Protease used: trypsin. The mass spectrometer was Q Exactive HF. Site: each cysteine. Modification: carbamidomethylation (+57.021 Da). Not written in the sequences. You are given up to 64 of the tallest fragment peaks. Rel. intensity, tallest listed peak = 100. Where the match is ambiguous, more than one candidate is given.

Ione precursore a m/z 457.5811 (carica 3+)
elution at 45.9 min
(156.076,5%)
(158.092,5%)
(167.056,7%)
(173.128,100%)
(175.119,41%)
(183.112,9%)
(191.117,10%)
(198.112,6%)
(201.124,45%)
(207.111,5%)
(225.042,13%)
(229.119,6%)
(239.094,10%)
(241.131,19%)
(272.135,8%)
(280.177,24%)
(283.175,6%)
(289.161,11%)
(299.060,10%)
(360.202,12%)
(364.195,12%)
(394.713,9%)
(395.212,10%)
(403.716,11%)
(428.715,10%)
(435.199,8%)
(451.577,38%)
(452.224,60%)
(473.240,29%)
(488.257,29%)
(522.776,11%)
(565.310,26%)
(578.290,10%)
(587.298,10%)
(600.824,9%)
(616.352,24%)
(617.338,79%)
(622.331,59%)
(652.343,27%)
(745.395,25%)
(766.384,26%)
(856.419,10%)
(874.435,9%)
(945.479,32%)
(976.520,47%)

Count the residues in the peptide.
11 residues in total.

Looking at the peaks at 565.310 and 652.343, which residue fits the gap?
The interval measures 87.033 and matches serine (S), residue mass 87.032.

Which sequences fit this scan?
HTRPINSIYNR [high, 99%]

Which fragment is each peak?
158.092 y1-NH3 | 173.128 SI-CO internal | 175.119 y1 | 183.112 SI-H2O internal | 198.112 b3 2+ | 201.124 SI internal | 272.135 y2-NH3 | 289.161 y2 | 360.202 b6 2+ | 394.713 b7-H2O 2+ | 395.212 b3 | 403.716 b7 2+ | 435.199 y3-NH3 | 451.577 parent-H2O 3+ | 452.224 y3 | 565.310 y4 | 617.338 y10 2+ | 652.343 y5 | 766.384 y6 | 976.520 y8